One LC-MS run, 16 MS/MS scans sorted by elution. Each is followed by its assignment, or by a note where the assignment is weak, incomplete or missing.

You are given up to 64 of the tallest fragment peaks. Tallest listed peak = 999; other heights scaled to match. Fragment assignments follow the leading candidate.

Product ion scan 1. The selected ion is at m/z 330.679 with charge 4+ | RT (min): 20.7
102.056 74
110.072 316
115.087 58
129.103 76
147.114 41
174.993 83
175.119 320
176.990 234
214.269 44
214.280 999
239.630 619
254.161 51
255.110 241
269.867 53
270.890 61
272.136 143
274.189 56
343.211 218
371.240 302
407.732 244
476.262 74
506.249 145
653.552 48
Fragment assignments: y1 +R at 175.119; y2 +V at 274.189; y3 +P at 371.240; y6++ +GTR at 343.211; y7++ +E at 407.732; y8++ +H at 476.262; b2 +DR at 272.136; b4 +PH at 506.249; b2-NH3 at 255.110; int(RP) at 254.161; E immonium at 102.056; H immonium at 110.072
Proposed peptide: DRPHEGTRPVR
Probability correct: 99%
Could also be: -
Matched intensity: 49%
Measured neutral mass: 1318.687 Da

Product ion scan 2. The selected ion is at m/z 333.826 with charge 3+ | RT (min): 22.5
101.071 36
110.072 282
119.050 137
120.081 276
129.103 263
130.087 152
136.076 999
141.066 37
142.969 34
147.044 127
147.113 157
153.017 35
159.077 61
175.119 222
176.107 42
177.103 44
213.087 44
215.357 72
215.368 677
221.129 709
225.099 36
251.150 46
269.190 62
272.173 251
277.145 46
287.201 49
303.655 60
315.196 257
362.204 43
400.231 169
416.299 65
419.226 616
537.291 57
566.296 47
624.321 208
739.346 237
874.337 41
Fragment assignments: y1 +R at 175.119; y2 +P at 272.173; y3 +Q at 400.231; y4 +H at 537.291; y5 +S at 624.321; y6 +D at 739.346; Q immonium at 101.071; H immonium at 110.072; Y immonium at 136.076
Proposed peptide: YPDSHQPR
Probability correct: 99%
Could also be: -
Matched intensity: 37%
Measured neutral mass: 998.456 Da

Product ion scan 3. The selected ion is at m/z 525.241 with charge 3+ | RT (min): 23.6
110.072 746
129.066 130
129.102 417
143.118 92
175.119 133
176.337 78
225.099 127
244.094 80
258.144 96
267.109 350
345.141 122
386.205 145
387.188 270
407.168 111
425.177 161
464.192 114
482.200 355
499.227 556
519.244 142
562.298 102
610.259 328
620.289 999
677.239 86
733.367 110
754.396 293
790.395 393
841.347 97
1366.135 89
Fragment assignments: y4 at 519.244; y5 +T at 620.289; y6 +I at 733.367; y7 +G at 790.395; b2 +HE at 267.109; b4 +GT at 425.177; b5 +G at 482.200; b6 +Q at 610.259; b9 +SSG at 841.347; y1-H2O at 129.102; y2-H2O at 258.144; y3-H2O at 386.205; y3-NH3 at 387.188; b4-H2O at 407.168; b5-H2O at 464.192; int(DQ) at 244.094; int(TDQ) at 345.141; H immonium at 110.072
Proposed peptide: HEGTGQSSGITDQEK
Probability correct: 99%
Could also be: -
Matched intensity: 75%
Measured neutral mass: 1572.701 Da

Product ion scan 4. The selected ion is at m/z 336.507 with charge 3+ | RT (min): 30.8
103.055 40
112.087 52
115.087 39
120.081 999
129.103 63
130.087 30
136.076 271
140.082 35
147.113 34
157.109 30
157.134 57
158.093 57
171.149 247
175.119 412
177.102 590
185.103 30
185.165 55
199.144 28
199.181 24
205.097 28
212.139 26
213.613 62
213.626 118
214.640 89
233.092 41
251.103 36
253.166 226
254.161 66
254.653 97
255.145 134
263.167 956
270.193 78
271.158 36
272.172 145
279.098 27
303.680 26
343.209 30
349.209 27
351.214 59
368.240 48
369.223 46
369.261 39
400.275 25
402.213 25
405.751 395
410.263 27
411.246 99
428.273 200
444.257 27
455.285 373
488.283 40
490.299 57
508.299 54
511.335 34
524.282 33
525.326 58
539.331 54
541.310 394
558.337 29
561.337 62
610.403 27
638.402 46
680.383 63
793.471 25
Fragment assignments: y1 +R at 175.119; y3 +PR at 428.273; y3++ at 214.640; y4 +P at 525.326; y4++ at 263.167; y6++ +YD at 402.213; b2 +GF at 205.097; y1-H2O at 157.109; y1-NH3 at 158.093; y3-H2O at 410.263; y3-NH3 at 411.246; y4-NH3 at 508.299; y4-NH3++ at 254.653; a2 at 177.102; int(YD-CO) at 251.103; int(PR) at 254.161; int(YD) at 279.098; int(PPR) at 351.214; R-NH3 immonium at 112.087; F immonium at 120.081; Y immonium at 136.076
Proposed peptide: GFYDPPRR
Probability correct: 90%
Could also be: -
Matched intensity: 55%
Measured neutral mass: 1006.499 Da

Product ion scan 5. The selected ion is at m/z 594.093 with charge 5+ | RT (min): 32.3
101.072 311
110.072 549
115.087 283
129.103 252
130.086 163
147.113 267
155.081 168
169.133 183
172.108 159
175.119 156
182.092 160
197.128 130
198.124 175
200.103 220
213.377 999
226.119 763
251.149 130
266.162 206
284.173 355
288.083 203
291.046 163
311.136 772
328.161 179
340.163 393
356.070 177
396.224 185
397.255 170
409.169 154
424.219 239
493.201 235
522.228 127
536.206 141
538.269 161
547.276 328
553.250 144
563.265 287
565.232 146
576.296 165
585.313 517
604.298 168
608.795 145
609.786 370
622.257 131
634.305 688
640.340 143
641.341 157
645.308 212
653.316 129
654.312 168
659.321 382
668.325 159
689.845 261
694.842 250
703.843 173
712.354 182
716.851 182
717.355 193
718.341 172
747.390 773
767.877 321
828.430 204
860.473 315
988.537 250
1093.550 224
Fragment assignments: y1 +K at 147.113; y2 +H at 284.173; y3 +I at 397.255; y9 at 1093.550; y9++ at 547.276; y10++ +N at 604.298; y12++ +PQ at 716.851; b2 +VP at 197.128; b13++ at 668.325; b14++ +A at 703.843; b15++ +Q at 767.877; y1-H2O at 129.103; y1-NH3 at 130.086; y2-H2O at 266.162; y9-H2O++ at 538.269; b6-H2O at 634.305; b12-H2O++ at 608.795; b13-H2O++ at 659.321; b14-H2O++ at 694.842; a2 at 169.133; int(PQN) at 340.163; int(PGNFH) at 553.250; Q immonium at 101.072; H immonium at 110.072; y12++ M+1 at 717.355
Proposed peptide: VPGNFHVSTHSATAQPQNPDM[+15.9949]THVIHK
Probability correct: 90%
Could also be: -
Matched intensity: 39%
Measured neutral mass: 2965.429 Da
Probable second peptide in the scan: QAQILASEAEK (2+, m/z 594.32): b2 at 200.103; b3 at 328.161; y5 at 563.265; y7 at 747.390; y8 at 860.473; y9 at 988.537

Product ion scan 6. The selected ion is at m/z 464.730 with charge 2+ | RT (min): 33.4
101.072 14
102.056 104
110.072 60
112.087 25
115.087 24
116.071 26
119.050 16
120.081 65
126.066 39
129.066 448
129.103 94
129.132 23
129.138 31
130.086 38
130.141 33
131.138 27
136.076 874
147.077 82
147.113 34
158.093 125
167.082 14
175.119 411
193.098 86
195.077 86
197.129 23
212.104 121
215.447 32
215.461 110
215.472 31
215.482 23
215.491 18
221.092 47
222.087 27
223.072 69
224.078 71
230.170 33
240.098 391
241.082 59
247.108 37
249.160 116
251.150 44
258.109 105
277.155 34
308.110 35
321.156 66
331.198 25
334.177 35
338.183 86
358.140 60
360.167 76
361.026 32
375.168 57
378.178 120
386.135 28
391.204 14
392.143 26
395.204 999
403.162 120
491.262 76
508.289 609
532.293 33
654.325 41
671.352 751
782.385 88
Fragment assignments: y1 +R at 175.119; y2 +Y at 338.183; y3 +G at 395.204; y4 +L at 508.289; y5 +Y at 671.352; b2 +EQ at 258.109; y1-NH3 at 158.093; y2-NH3 at 321.156; y3-NH3 at 378.178; y4-NH3 at 491.262; y5-NH3 at 654.325; y6-NH3 at 782.385; b2-H2O at 240.098; b2-NH3 at 241.082; b3-H2O at 403.162; a1 at 102.056; int(GY-CO) at 193.098; int(GY) at 221.092; int(YL-CO) at 249.160; int(YL) at 277.155; int(YLG) at 334.177; Q immonium at 101.072; R-NH3 immonium at 112.087; Y immonium at 136.076
Proposed peptide: EQYLGYR
Probability correct: 99%
Could also be: -
Matched intensity: 71%
Measured neutral mass: 927.445 Da

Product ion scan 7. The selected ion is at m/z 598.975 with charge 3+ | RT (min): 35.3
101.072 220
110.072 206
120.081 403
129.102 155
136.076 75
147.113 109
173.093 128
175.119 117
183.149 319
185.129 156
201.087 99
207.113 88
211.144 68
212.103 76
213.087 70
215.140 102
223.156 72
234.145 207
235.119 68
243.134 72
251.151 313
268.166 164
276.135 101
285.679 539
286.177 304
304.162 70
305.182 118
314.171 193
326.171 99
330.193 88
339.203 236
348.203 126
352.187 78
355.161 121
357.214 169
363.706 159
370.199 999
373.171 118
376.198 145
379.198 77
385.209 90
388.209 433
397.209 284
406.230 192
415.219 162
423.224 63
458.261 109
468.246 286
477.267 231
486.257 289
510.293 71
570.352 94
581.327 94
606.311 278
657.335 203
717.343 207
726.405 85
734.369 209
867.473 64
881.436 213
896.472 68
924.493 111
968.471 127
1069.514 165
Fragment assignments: y1 +K at 147.113; y2 +S at 234.145; y3 +A at 305.182; y4 +T at 406.230; y5 +A at 477.267; y6 +E at 606.311; y7 +Q at 734.369; y8 +F at 881.436; y9 +S at 968.471; y10 +T at 1069.514; b2 +HL at 251.151; b3 +H at 388.209; b4++ +P at 243.134; b6 +IQ at 726.405; b6++ at 363.706; y1-H2O at 129.102; y7-NH3 at 717.343; b3-H2O at 370.199; b8-H2O at 896.472; a2 at 223.156; int(AT) at 173.093; int(PI-CO) at 183.149; int(EA) at 201.087; int(PI) at 211.144; int(HP) at 235.119; int(FQ) at 276.135; int(PIQ) at 339.203; int(LHP) at 348.203; int(EATA) at 373.171; Q immonium at 101.072; H immonium at 110.072; F immonium at 120.081
Proposed peptide: HLHPIQTSFQEATASK
Probability correct: 99%
Could also be: -
Matched intensity: 58%
Measured neutral mass: 1793.903 Da

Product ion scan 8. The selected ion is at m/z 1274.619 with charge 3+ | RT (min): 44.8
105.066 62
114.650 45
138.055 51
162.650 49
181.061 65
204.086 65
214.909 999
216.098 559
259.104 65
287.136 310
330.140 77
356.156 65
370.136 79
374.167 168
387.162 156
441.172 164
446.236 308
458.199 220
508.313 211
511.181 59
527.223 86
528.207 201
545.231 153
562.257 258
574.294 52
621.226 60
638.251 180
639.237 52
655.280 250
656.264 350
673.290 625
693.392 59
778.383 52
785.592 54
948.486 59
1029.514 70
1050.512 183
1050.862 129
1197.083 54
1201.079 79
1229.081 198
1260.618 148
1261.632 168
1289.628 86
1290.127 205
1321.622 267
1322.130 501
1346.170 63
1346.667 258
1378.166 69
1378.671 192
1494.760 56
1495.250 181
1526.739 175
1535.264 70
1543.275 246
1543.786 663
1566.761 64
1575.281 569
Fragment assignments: y4 at 446.236; y5 +Q at 574.294; y7 +FG at 778.383; y9 +GL at 948.486; y12 +PSQ at 1260.618; y25++ at 1229.081; y27++ +GQ at 1321.622; y28++ +L at 1378.166; y31++ +PSI at 1526.739; y32++ +P at 1575.281; b2 +SQ at 216.098; b3 +A at 287.136; b4 +S at 374.167; b6 +GN at 545.231; b7 +Q at 673.290; b17 at 1566.761; y25-CH4SO++ at 1197.083; y27-CH4SO++ at 1289.628; y28-CH4SO++ at 1346.170; y31-CH4SO++ at 1494.760; y32-CH4SO++ at 1543.275; b4-H2O at 356.156; b6-H2O at 527.223; b6-NH3 at 528.207; b7-H2O at 655.280; b7-NH3 at 656.264; int(SGN) at 259.104; int(ASGN) at 330.140; int(SGNQ) at 387.162; int(PPSIL) at 508.313; y12 M+1 at 1261.632; y27-CH4SO++ M+1 at 1290.127; y27++ M+1 at 1322.130; y28++ M+1 at 1378.671; y31-CH4SO++ M+1 at 1495.250; y32-CH4SO++ M+1 at 1543.786
Proposed peptide: SQASGNQPPSILGQGGSAQNM[+15.9949]GPRPGAPSQGLFGQPSSR
Probability correct: 90%
Could also be: -
Matched intensity: 70%
Measured neutral mass: 3820.835 Da

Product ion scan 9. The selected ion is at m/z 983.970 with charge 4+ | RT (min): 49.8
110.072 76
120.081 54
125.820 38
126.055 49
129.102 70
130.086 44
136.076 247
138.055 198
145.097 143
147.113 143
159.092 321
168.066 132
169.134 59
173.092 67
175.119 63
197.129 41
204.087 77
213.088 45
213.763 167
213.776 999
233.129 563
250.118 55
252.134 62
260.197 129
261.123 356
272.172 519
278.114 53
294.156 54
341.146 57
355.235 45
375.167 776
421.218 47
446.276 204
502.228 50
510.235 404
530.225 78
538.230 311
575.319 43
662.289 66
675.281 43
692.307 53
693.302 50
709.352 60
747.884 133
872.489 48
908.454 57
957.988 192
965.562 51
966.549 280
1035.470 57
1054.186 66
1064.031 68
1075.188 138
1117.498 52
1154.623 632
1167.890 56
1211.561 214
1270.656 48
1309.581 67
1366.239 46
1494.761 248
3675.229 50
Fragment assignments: y1 +K at 147.113; y2 +L at 260.197; y3 +W at 446.276; y4 +E at 575.319; y7 +PSL at 872.489; y10 +PQG at 1154.623; y13 +PQD at 1494.761; y13++ at 747.884; y16++ +PSH at 908.454; y17++ +V at 957.988; y19++ +PD at 1064.031; y29+++ at 1075.188; b2 +AT at 173.092; y1-H2O at 129.102; y1-NH3 at 130.086; b3-H2O at 252.134; b5-NH3 at 530.225; b6-H2O at 692.307; a2 at 145.097; int(PQD) at 341.146; int(PYN) at 375.167; int(VPSH) at 421.218; int(PYNY) at 538.230; int(PSHPQD) at 662.289; H immonium at 110.072; Y immonium at 136.076; W immonium at 159.092
Proposed peptide: ATPYNYPVPVRDDGNM[+15.9949]PDVPSHPQDPQGPSLEWLK
Probability correct: 90%
Could also be: -
Matched intensity: 46%
Measured neutral mass: 3931.851 Da

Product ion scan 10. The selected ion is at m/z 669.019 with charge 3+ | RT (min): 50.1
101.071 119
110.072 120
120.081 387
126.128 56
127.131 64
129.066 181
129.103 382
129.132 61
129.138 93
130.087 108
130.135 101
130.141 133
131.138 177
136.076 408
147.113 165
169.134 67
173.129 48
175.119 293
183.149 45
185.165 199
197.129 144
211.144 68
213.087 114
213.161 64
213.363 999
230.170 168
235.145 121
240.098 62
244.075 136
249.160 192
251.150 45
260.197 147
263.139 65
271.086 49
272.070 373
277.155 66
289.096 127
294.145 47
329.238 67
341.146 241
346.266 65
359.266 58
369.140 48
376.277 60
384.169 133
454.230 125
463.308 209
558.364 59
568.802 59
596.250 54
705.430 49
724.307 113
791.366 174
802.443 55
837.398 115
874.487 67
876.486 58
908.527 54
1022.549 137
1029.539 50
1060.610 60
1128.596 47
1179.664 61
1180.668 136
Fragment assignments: y1 +K at 147.113; y2 +L at 260.197; y3 +V at 359.266; y5 +AQ at 558.364; y6 +F at 705.430; y9 +DTT at 1022.549; y14++ at 802.443; b2 +QC[+57.0215] at 289.096; y1-H2O at 129.103; y1-NH3 at 130.087; b2-H2O at 271.086; b2-NH3 at 272.070; b3-H2O at 384.169; b5-H2O at 596.250; b6-H2O at 724.307; b7-H2O at 837.398; a1 at 101.071; int(PDQ) at 341.146; int(LPDQ) at 454.230; F immonium at 120.081
Proposed peptide: QC[+57.0215]LPDQLKDTTFAQVLK
Probability correct: 99%
Could also be: -
Matched intensity: 35%
Measured neutral mass: 2004.035 Da

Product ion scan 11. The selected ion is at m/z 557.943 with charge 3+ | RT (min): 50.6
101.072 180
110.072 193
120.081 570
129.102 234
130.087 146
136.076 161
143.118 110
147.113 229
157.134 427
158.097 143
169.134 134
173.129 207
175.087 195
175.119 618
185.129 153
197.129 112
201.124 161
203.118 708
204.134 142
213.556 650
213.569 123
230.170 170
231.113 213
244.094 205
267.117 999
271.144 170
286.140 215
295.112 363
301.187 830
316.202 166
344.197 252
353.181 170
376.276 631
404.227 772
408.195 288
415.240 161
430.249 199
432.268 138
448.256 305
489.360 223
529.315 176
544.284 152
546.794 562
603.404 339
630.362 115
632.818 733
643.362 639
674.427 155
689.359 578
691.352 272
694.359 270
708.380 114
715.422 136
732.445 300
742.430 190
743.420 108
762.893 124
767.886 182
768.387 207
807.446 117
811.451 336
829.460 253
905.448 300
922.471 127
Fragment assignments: y1 +R at 175.119; y3 +TR at 432.268; y5 +FE at 708.380; y6 +V at 807.446; y6++ at 404.227; y7 +D at 922.471; y9++ +AV at 546.794; y11++ +GD at 632.818; y12++ +L at 689.359; y13++ +F at 762.893; b2 +M[+15.9949]F at 295.112; b3 +L at 408.195; y3-NH3 at 415.240; y4-NH3 at 544.284; y5-NH3 at 691.352; y7-NH3 at 905.448; b2-CH4SO at 231.113; b3-CH4SO at 344.197; a2 at 267.117; int(GDA) at 244.094; int(LGD) at 286.140; F immonium at 120.081
Proposed peptide: M[+15.9949]FLGDAVDVFETRR
Probability correct: 99%
Could also be: -
Matched intensity: 42%
Measured neutral mass: 1670.807 Da

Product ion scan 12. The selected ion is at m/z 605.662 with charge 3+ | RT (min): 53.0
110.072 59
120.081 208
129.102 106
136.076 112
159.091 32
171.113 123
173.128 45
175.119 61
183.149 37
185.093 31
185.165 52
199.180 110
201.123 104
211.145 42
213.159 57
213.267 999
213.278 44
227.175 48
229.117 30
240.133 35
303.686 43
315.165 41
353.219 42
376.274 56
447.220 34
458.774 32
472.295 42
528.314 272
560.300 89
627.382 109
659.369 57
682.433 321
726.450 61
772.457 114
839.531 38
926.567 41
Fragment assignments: y4 at 447.220; y5 +L at 560.300; y6 +V at 659.369; y7 +I at 772.457; b2 +LS at 201.123; y1-H2O at 129.102; y3-NH3 at 315.165; a2 at 173.128
Proposed peptide: LSTVVDADEIIVLDQGK
Probability correct: 90%
Could also be: -
Matched intensity: 16%
Measured neutral mass: 1813.964 Da

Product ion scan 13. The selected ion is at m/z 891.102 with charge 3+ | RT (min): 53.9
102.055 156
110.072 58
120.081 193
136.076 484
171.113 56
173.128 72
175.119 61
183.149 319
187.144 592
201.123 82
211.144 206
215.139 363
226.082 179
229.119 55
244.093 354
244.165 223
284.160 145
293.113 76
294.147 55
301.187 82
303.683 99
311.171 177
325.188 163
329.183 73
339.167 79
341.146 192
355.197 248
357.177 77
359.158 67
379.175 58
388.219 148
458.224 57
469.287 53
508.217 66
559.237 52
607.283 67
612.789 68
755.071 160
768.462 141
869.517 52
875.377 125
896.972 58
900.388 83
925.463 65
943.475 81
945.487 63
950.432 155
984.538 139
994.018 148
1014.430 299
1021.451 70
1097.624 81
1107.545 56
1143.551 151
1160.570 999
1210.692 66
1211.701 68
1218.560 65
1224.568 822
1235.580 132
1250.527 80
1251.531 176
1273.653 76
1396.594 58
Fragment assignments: y1 +R at 175.119; y3 +GM[+15.9949] at 379.175; y4 +E at 508.217; y7 +TQY at 900.388; y8 +N at 1014.430; y10 +PI at 1224.568; y10++ at 612.789; b2 +TI at 215.139; b9 at 943.475; b11 +YE at 1235.580; y5-CH4SO at 607.283; y8-CH4SO at 950.432; y10-CH4SO at 1160.570; y11-CH4SO at 1273.653; b9-H2O at 925.463; b11-NH3 at 1218.560; a2 at 187.144; int(INT-H2O) at 311.171; int(PIN) at 325.188; int(INT) at 329.183; E immonium at 102.055; Y immonium at 136.076
Proposed peptide: TIIDNTDLGYEVLPINTQYEGM[+15.9949]R
Probability correct: 90%
Could also be: -
Matched intensity: 51%
Measured neutral mass: 2670.284 Da

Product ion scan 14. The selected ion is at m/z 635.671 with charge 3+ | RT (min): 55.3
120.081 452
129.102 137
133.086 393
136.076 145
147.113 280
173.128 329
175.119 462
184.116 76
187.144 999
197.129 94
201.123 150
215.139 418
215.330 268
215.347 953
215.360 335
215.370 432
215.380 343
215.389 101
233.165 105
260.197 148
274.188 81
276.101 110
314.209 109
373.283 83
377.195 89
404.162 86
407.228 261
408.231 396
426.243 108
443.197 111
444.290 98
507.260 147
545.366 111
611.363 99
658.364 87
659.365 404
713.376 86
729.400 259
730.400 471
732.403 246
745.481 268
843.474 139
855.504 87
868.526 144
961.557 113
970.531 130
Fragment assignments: y1 +K at 147.113; y2 +L at 260.197; y3 +L at 373.283; y3++ at 187.144; y5 +TA at 545.366; y7 +SL at 745.481; y9 +SE at 961.557; y1-H2O at 129.102; b4-H2O at 443.197
Proposed peptide: EALM[+15.9949]QQLNSESLTALLK
Probability correct: 90%
Could also be: -
Matched intensity: 21%
Measured neutral mass: 1903.991 Da

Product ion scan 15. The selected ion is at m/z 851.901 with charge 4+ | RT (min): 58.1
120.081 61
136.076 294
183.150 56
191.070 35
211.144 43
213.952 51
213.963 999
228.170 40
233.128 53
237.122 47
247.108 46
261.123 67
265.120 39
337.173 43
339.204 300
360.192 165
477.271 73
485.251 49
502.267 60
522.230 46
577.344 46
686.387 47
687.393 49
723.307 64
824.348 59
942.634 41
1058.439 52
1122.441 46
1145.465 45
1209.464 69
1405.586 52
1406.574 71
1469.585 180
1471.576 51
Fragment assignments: y3 +YFR at 485.251; y9 at 1122.441; y10 +S at 1209.464; y12 +PY at 1469.585; b2 +YT at 265.120; b4 +IV at 477.271; y9-CH4SO at 1058.439; y10-CH4SO at 1145.465; y12-CH4SO at 1405.586; b2-H2O at 247.108; b3-H2O at 360.192; a2 at 237.122; int(PLQ) at 339.204; int(PLQY) at 502.267; int(PLQYLA) at 686.387; F immonium at 120.081; Y immonium at 136.076
Proposed peptide: YTIVVSATASDAAPLQYLAPYSGC[+57.0215]SM[+15.9949]GEYFR
Probability correct: 60%
Could also be: something else (confidence 40%)
Measured neutral mass: 3403.575 Da

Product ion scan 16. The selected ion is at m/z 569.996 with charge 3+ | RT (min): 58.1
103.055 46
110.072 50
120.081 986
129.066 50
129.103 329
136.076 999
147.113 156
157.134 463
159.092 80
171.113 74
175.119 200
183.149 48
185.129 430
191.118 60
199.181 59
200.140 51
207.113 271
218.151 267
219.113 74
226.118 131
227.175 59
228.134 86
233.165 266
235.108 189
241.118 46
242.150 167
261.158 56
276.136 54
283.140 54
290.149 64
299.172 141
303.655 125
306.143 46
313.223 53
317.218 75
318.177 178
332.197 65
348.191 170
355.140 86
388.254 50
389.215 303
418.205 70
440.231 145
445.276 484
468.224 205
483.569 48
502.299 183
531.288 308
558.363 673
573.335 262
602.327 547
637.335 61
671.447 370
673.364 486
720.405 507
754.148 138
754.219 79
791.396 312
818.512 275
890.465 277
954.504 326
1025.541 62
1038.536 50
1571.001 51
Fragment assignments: y1 +K at 147.113; y2 +A at 218.151; y3 +V at 317.218; y4 +A at 388.254; y5 +G at 445.276; y6 +I at 558.363; y7 +I at 671.447; y8 +F at 818.512; b2 +M[+15.9949]K at 276.136; b3 +L at 389.215; b7 at 791.396; b8 +V at 890.465; y1-H2O at 129.103; y2-H2O at 200.140; int(GAV) at 228.134; int(IGA) at 242.150; int(GAVA) at 299.172; F immonium at 120.081
Proposed peptide: M[+15.9949]KLSSLDVFIIGAVAK
Probability correct: 99%
Could also be: -
Matched intensity: 39%
Measured neutral mass: 1706.966 Da

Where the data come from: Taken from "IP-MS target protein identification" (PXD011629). Experimental condition: material: SDS-PAGE gel band of immunoprecipitate; treatment: immunoprecipitation with monoclonal antibody; extract: antibody pull-down, in-gel digest. Digestion enzyme: trypsin. Fragmentation was done with HCD.